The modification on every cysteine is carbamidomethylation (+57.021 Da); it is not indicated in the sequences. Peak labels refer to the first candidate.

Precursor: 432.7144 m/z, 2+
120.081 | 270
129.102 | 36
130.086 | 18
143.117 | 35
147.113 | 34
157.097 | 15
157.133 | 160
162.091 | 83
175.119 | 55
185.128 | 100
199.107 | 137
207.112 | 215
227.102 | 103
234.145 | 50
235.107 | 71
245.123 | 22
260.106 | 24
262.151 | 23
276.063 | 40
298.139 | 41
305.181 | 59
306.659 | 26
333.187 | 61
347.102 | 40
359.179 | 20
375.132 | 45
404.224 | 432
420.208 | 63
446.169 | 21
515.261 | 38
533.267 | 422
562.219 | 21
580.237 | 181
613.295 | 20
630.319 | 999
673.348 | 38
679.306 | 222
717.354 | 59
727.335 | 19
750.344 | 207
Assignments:
- y6, 630.32
- y4, 404.22
- y5, 533.27
- imm. F, 120.08
- a2, 207.11
- internal PE-CO, 199.11
- internal PE, 227.10
- b2, 235.11
- y3, 333.19
- y7, 717.35
- y1, 175.12
- internal PEA, 298.14
- y5-H2O, 515.26
- y6-H2O++, 306.66
- y2, 262.15
- y2-NH3, 245.12
- y7++, 359.18
- y6-NH3, 613.30
Best candidate: FSPEAASR (prob. 0.99)
Elemental formula: C37H57N11O13
Calculated mass: 863.4137 Da
Matched intensity: 67%
Bonds covered: 7 of 7
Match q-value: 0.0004
Observed mass: 863.414 Da
Residues whose order the peaks leave open: none

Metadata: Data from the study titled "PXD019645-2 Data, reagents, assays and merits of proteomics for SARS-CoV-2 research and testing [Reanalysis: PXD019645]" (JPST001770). Protease: trypsin. Analysis was carried out on Orbitrap Fusion Lumos.